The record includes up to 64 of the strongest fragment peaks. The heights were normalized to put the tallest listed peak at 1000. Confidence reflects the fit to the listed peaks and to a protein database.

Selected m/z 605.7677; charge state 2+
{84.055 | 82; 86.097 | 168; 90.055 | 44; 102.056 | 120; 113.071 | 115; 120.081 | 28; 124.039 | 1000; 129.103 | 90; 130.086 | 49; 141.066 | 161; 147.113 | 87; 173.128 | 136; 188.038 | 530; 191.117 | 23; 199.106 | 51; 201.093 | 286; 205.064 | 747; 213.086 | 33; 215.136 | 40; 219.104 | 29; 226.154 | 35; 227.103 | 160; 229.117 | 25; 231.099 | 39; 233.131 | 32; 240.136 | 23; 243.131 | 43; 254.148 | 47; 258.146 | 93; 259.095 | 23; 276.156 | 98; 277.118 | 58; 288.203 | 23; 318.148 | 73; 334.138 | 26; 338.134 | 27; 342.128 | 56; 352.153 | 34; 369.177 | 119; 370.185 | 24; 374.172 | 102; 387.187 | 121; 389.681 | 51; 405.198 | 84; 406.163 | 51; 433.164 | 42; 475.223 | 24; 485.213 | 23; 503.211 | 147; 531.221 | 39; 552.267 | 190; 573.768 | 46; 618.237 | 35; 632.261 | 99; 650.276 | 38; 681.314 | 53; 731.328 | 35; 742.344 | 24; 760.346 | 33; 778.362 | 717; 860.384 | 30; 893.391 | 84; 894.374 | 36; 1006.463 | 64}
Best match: GM[+15.9949]LDPEFEEK
Estimated probability: 0.99
Close rivals: none in contention
Chemical formula: C52H79N11O20S
Precursor error: -1.2 ppm
Bonds covered: 8 of 9
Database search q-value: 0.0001
From protein: Translation initiation factor IF-2 (infB, Q97S57)
Measured neutral mass: 1209.521 Da
Peaks accounted for:
y1 147.113
y2 276.156
y3 405.198
y4 552.267
y5 681.314
y6 778.362
y6^2 389.681
y7 893.391
y8 1006.463
b2 205.064
b3 318.148
y1-18 129.103
y1-17 130.086
y2-18 258.146
y3-18 387.187
y6-18 760.346
b2-64 141.066
b3-64 254.148
b4-64 369.177
b7-64 742.344
p-64^2 573.768
int(DPE) 342.128
int(PEF) 374.172
int(EFE) 406.163
int(PEFE) 503.211
imm(L/I) 86.097
imm(E) 102.056
imm(F) 120.081

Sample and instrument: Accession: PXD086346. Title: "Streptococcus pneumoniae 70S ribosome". Sample: Streptococcus pneumoniae TIGR4. Recorded for this sample: strain: TIGR4; material: purified 70S ribosome; extract: in-gel trypsin digest, three gel slices. Digestion of the proteins employed trypsin. Measurements were performed with Q Exactive HF as the instrument.